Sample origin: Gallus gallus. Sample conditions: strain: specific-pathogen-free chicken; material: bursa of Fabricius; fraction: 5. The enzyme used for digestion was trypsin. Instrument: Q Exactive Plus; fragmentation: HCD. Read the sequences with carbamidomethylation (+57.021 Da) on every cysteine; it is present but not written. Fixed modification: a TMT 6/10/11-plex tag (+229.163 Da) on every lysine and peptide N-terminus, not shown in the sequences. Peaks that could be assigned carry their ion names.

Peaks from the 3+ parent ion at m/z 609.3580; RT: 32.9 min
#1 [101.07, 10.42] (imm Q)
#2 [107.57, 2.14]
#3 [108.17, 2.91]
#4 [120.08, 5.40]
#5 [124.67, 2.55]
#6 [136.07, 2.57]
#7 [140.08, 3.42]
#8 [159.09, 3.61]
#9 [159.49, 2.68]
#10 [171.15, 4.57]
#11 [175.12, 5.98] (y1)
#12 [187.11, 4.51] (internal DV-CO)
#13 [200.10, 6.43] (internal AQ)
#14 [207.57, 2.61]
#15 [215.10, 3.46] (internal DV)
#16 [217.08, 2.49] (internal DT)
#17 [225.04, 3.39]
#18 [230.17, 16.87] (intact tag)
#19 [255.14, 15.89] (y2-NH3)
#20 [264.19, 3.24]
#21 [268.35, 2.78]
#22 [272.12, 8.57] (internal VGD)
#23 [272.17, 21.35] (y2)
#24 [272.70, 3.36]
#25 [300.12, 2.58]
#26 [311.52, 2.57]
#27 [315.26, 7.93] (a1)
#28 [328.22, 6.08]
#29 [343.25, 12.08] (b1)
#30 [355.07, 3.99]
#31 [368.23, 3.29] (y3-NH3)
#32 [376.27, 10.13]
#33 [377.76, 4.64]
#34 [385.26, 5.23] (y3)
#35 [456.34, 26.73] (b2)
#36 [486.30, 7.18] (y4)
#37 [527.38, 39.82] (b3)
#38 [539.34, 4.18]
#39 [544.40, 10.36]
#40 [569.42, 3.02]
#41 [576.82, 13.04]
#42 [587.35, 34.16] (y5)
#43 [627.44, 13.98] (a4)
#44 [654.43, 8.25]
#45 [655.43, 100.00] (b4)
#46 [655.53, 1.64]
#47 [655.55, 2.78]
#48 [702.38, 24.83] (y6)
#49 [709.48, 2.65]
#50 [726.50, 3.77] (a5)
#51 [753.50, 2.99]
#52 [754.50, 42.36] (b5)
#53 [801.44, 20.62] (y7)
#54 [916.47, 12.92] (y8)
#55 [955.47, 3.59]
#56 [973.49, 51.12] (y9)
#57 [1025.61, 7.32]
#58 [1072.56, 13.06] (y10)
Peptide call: ILAQVVGDVDTTLPR
Reliability: 99%
Modified residues: only the fixed ones; Mass error: +0.5 ppm; Explained intensity: 79%; Cleavages seen: 14 of 14; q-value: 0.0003; Protein match: 116 kDa U5 small nuclear ribonucleoprotein component (EFTUD2, Q5F3X4); Neutral mass: 1825.052 Da